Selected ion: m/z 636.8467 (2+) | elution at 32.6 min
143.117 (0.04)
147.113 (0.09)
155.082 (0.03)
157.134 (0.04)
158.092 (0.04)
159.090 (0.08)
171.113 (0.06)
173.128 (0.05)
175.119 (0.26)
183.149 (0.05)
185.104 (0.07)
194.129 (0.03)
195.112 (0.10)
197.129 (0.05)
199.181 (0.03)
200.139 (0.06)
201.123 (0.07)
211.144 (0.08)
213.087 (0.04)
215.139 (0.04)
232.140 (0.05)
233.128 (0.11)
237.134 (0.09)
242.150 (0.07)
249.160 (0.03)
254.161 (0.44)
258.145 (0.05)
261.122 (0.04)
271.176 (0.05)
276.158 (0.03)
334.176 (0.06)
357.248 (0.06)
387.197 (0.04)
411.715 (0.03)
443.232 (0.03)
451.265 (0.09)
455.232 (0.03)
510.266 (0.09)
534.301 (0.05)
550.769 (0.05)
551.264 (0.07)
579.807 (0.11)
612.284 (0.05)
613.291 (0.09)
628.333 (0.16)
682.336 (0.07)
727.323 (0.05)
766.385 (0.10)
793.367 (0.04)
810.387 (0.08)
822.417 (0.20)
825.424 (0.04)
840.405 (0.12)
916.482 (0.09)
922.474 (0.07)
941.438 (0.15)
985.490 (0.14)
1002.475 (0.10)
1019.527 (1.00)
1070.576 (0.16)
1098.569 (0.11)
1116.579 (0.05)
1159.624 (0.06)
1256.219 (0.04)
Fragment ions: y(8) = 1019.527; b(2) = 254.161; y(1) = 175.119; b(7) = 822.417; a(9) = 1070.576; precursor-17^2 = 628.333; b(8) = 985.490; y(9)-17^2 = 579.807; b(9) = 1098.569; y(5) = 766.385; b(2)-17 = 237.134; y(3) = 451.265; y(8)^2 = 510.266; Imm-W = 159.090; y(7) = 922.474; y(2)-17 = 271.176; y(1)-17 = 158.092; PG internal = 155.082; b(7)^2 = 411.715
ID: PRPGVWEYLR
ID confidence: near certain
Could also be: none close
Modifications: none
Chemical formula: C60H89N17O14
Calculated mass: 1271.6775 Da
Error: +1.1 ppm
Intensity explained: 54%
Backbone bonds with an ion: 6 of 9
Residues whose order the peaks leave open: P1-R2, G4-V5, W6-E7

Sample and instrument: Sample species: Arabidopsis thaliana. Digestion protease: trypsin. MS instrument: Q Exactive.